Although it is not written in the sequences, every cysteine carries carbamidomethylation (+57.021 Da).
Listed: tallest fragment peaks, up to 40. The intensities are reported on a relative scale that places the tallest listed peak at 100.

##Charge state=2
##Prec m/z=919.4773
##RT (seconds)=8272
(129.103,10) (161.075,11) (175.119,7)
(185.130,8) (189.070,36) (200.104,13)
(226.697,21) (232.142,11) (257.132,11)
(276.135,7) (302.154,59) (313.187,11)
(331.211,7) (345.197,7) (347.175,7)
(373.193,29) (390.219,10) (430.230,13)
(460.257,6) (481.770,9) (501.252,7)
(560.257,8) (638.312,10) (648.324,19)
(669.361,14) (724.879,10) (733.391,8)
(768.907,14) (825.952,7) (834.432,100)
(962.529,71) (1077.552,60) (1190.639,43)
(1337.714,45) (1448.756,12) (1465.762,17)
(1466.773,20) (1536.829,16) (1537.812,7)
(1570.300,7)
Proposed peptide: GMLAQFIDKPVCFVGR - very high
Modified residues: only the fixed ones; Formula: C83H132N22O21S2; Calculated mass: 1836.9379 Da; Precursor error: +1.2 ppm; Organism: Homo sapiens; Cleavage: one end was not made by the enzyme
Fragment matches: a2+ 161.08; y1+ 175.12; int. LA 185.13; b2+ 189.07; int. AQ 200.10; y2+ 232.14; int. QF 276.14; b3+ 302.15; int. LAQ 313.19; y3+ 331.21; a4+ 345.20; int. AQF 347.18; b4+ 373.19; int. LAQF 460.26; y8++ 481.77; b5+ 501.25; y5+ 638.31; b6+ 648.32; y11++ 669.36; y12-NH3++ 724.88; y12++ 733.39; y13++ 768.91; y7+ 834.43; y8+ 962.53; y9+ 1077.55; y10+ 1190.64; y11+ 1337.71; y12-NH3+ 1448.76; y12+ 1465.76; y12+ isotope 1466.77

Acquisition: This one is from Homo sapiens. Experimental condition: strain: HEK293T; material: nuclear extract; extract: pull-down with biotinylated G4-containing core promoter DNA; treatment: vehicle (DMSO). Proteolytic enzyme: trypsin. Run on Orbitrap Exploris 480, fragmented with HCD.